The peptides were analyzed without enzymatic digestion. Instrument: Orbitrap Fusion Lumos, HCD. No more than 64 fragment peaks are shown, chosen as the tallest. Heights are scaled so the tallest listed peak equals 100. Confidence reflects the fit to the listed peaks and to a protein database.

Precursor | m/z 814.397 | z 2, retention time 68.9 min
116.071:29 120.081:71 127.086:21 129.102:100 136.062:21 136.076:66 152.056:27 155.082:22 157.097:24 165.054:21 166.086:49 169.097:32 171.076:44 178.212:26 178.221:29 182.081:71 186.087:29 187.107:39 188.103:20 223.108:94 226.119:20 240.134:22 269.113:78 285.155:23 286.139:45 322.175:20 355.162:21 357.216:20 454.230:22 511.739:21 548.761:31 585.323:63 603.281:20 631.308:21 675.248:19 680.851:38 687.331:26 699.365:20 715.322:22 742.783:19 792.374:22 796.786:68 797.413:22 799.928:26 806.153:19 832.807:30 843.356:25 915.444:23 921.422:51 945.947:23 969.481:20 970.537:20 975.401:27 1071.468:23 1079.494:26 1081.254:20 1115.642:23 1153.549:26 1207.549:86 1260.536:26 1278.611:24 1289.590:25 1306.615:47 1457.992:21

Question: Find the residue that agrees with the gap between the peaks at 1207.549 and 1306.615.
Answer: Taking the difference yields 99.066, in agreement with valine (V), residue mass 99.068.

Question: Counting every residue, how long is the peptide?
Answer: 14 residues in total.

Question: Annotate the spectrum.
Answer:
| m/z | ion |
|---|---|
| 166.09 | y1 +F |
| 223.11 | y2 +G |
| 322.18 | y3 +V |
| 792.37 | b6 |
| 921.42 | b7 +E |
| 511.74 | b8++ +T |
| 1079.49 | b9 +G |
| 1207.55 | b10 +Q |
| 1306.62 | b11 +V |
| 1289.59 | b11-NH3 |
| 285.16 | int(GQV) |
| 120.08 | Imm-F |
| 136.08 | Imm-Y |

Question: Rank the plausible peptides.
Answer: YEKLEEETGQVVGF [almost certain, 99%]

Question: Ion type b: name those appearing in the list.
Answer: b6, b7, b8, b9, b10 and b11.